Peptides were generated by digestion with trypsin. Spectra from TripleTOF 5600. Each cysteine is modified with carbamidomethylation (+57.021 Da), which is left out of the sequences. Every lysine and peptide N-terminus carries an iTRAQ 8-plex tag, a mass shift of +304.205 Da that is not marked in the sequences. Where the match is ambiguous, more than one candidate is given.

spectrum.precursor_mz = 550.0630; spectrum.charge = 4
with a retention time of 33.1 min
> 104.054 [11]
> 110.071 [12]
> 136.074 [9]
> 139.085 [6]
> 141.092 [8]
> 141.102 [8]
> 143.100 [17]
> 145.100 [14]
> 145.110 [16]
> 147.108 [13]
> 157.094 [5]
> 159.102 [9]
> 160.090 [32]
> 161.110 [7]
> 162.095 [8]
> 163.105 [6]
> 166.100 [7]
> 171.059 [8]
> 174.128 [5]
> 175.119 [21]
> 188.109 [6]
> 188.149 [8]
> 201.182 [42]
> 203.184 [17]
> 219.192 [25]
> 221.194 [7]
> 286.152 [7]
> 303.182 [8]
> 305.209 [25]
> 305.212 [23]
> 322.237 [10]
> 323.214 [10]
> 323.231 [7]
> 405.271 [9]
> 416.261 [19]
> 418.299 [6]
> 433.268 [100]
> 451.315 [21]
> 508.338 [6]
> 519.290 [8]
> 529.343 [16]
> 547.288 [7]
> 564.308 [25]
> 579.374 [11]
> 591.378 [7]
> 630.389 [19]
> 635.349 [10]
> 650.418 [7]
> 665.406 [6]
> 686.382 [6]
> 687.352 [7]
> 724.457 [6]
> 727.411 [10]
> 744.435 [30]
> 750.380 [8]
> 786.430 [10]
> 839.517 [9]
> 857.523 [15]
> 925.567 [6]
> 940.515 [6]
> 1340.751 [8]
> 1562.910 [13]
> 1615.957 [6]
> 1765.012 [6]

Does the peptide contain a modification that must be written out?
Negative.

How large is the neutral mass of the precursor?
2196.223 Da [(m/z − 1.00728) × 4].

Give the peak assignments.
y(1): 175.119
y(2): 303.182
y(3): 416.261
y(4): 529.343
y(5): 630.389
y(6): 744.435
y(7): 857.523
y(10)++: 724.457
y(11): 1562.910
y(13): 1765.012
b(1): 433.268
b(2): 564.308
b(3): 635.349
b(4): 750.380
b(7): 1340.751
b(8)++: 727.411
y(2)-NH3: 286.152
y(7)-H2O: 839.517
y(9)-NH3++: 665.406
y(12)-H2O: 1615.957
b(2)-NH3: 547.288
a(1): 405.271
TGK internal: 591.378
immonium M: 104.054
intact tag: 305.212

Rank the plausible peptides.
QMADTGKLNTLLQR
Confidence in the match: 90%

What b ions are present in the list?
b1, b2, b3, b4, b7 and b8.

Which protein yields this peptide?
Heterogeneous nuclear ribonucleoprotein U (Hnrnpu, Q8VEK3), residues 521 to 534.

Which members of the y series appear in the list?
y1, y2, y3, y4, y5, y6, y7, y10, y11 and y13.

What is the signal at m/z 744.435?
The m/z 744.435 peak is y(6), meaning the last 6 residues (NTLLQR), charge 1+.